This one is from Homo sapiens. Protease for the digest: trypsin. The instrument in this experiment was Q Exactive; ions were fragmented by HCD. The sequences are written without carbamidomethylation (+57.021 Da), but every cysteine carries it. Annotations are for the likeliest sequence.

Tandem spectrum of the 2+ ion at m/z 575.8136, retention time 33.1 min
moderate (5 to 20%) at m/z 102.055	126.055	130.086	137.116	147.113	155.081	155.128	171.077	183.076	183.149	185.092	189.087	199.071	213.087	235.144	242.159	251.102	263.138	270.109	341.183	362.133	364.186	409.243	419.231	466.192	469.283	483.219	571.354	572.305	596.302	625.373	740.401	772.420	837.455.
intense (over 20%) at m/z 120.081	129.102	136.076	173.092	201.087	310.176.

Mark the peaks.
102.055	a1
137.116	y1-H2O
155.128	y1
173.092	a2
183.076	b2-H2O
201.087	b2
242.159	y2
270.109	int. PDG
419.231	y8²⁺
469.283	y4
483.219	int. PDGVN
596.302	int. PDGVNI
625.373	y6
740.401	y7
837.455	y8

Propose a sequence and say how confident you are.
1. EALPDGVNISK(+8) (0.99)

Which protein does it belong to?
DNA polymerase epsilon subunit 3 (POLE3, Q9NRF9), residues 21 to 31.

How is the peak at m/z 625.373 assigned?
What appears at m/z 625.373 is y6, namely the last 6 residues (GVNISK), charge 1+.